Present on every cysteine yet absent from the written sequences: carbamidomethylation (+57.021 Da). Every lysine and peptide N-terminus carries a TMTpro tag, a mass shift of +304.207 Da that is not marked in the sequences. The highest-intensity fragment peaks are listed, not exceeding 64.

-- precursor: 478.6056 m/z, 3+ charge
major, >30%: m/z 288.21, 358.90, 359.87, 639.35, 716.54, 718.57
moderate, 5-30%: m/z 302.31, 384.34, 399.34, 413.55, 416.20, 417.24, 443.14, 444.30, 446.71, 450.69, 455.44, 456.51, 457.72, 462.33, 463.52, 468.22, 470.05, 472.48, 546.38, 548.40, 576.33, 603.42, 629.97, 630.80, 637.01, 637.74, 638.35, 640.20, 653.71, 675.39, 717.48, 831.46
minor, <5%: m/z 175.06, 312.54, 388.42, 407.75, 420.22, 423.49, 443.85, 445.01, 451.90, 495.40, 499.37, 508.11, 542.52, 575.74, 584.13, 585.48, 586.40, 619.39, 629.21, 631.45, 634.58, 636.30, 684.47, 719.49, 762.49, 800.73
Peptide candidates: {"RSLGLEDPSR": "moderate"}
Peak labels: 302.31 (y5++); 358.90 (y6++); 359.87 (b4++); 416.20 (b5++); 443.85 (y8++); 548.40 (b2+); 603.42 (y5+); 716.54 (y6+); 717.48 (y6+ isotope); 718.57 (b4+); 719.49 (b4+ isotope); 831.46 (b5+)

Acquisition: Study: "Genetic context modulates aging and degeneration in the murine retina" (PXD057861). Species: Mus musculus. Experimental condition: material: retina; mixed conditions: nine mouse strains at 4, 12 and 18 months, both sexes, plus pooled carrier channel. Protease for the digest: trypsin. Which instrument and fragmentation? Orbitrap Eclipse and CID. Low-resolution MS/MS; allow 0.5 m/z on fragment masses.